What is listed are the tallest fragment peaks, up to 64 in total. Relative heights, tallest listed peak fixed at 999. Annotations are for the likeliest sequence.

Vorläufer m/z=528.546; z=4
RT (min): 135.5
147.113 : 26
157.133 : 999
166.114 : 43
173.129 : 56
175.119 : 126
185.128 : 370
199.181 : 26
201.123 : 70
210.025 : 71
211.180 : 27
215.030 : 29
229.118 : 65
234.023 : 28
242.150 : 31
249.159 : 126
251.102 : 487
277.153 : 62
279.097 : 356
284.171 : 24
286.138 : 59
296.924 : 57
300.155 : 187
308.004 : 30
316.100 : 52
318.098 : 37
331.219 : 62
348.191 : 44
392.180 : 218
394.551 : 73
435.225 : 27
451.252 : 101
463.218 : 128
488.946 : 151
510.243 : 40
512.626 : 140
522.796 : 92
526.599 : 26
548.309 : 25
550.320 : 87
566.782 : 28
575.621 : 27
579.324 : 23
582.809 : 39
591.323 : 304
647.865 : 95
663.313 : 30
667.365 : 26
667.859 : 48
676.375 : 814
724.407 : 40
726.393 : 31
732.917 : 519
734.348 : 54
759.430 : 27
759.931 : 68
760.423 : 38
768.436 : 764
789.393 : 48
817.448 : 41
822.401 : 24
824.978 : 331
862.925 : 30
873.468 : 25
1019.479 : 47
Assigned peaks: a2+ (157.133), y2++ (166.114), int(IS-CO) (173.129), y1+ (175.119), b2+ (185.128), int(IS) (201.123), int(LD) (229.118), int(AIG) (242.150), int(YL-CO) (249.159), int(DY-CO) (251.102), int(YL) (277.153), int(DY) (279.097), b3+ (300.155), y2+ (331.219), int(YLA) (348.191), int(LDY) (392.180), y10+++ (394.551), a4+ (435.225), y12+++ (451.252), b4+ (463.218), y13+++ (488.946), y14+++ (512.626), y9++ (522.796), y15+++ (550.320), y10-NH3++ (582.809), y10++ (591.323), y11++ (647.865), y12-H2O++ (667.365), y12-NH3++ (667.859), y12++ (676.375), y13-NH3++ (724.407), b14++ (726.393), y13++ (732.917), y14-H2O++ (759.430), b7+ (760.423), y14++ (768.436), b8+ (817.448), y15++ (824.978)
Candidate sequences:
  ALDYLAIGIHELAAISERR	very strong, 99%
Elemental formula: C94H155N27O28 | Calculated mass: 2110.1535 Da | Cleavages seen: 12 of 18 | Taxon: Homo sapiens | Neutral mass: 2110.155 Da | Residues the ladder does not order: A1-L2, E11-A14, I15-E17

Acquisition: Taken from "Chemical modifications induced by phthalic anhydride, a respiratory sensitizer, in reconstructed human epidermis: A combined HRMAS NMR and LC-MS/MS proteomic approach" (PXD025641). organism=Homo sapiens. Recorded for this sample: material: reconstructed human epidermis. The sample was digested using trypsin. The experiment used Q Exactive HF as its mass spectrometer.